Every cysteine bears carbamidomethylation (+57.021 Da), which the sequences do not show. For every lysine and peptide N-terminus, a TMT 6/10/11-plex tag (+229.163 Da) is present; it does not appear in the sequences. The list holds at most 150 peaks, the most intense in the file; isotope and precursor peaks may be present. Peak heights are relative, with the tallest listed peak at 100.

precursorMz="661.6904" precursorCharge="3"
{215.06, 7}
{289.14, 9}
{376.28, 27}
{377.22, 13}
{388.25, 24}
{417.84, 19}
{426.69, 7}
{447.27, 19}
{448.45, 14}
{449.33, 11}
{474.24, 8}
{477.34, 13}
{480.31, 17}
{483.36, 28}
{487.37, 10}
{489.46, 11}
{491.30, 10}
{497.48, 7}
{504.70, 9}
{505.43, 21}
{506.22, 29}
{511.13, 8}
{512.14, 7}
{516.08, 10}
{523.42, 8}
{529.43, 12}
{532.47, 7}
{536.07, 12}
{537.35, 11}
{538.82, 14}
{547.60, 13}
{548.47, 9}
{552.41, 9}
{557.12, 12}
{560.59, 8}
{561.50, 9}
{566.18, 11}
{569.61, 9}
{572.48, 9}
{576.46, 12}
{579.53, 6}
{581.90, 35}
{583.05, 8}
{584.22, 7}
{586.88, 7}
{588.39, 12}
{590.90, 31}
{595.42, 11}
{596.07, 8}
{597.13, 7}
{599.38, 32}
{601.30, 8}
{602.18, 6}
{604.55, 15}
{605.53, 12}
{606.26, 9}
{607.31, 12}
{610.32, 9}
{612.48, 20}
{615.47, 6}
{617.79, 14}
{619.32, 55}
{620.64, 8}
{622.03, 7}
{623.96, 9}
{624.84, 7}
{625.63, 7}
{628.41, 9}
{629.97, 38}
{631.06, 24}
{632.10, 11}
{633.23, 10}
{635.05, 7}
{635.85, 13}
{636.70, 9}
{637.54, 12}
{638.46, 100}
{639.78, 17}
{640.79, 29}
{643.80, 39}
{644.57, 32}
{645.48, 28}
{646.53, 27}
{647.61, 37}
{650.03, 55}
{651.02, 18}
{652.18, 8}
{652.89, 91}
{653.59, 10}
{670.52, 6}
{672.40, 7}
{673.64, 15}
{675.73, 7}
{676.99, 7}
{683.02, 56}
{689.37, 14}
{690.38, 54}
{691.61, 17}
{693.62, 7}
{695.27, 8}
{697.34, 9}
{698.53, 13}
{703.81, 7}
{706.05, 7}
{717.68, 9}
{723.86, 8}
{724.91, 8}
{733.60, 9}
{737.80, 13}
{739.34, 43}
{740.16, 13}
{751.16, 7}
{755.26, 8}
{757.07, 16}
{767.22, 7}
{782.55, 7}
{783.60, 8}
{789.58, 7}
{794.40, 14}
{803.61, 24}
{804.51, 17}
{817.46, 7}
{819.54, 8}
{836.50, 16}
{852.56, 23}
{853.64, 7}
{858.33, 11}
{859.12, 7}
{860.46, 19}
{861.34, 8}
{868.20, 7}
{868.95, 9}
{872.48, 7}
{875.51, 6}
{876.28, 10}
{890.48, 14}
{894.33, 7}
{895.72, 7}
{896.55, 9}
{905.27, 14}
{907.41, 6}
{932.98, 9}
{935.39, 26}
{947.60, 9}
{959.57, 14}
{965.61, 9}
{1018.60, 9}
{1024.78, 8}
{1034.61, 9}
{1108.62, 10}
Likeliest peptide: SSSFTLLQSLAIEDSR, probability 99%
Molecular formula: C83[13C]4H144N21[15N]O30; Theoretical neutral mass: 1982.0523 Da; Precursor mass error: -1.5 ppm; Bond coverage: 9 of 15; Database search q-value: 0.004; Protein: Probable E3 ubiquitin-protein ligase HECTD4 (HECTD4, Q9Y4D8); Protein positions: 1137-1152; Species: Homo sapiens; Observed mass: 1982.049 Da
Peak annotations: b4 = 638.46, b11^2+ = 683.02, y5 = 619.32, y6 = 690.38, b5 or b12^2+ = 739.34, b10^2+ = 647.61, b9-H2O^2+ = 581.90, b9^2+ = 590.90, y4 = 506.22, a2 = 376.28, y12^2+ = 673.64, y8 = 890.48, b15^2+ = 905.27, b8^2+ = 547.60, b3 = 491.30, b7-H2O = 947.60, y9 = 1018.60, b7 = 965.61, y6-H2O = 672.40

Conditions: The sample was prepared from Homo sapiens. Conditions of this sample: run type: fraction series; strain: Jurkat; material: cells; health: T-cell acute lymphoblastic leukemia cell line; time: 4 hours; tmt channels: vehicle (DMSO) x3, ALV1 1 µM, ALV2 1 µM; fraction: 23. The digestion used trypsin. MS2 spectra: CID, acquired on Orbitrap Fusion Lumos. Fragment masses are of low resolution, good to about 0.5 m/z.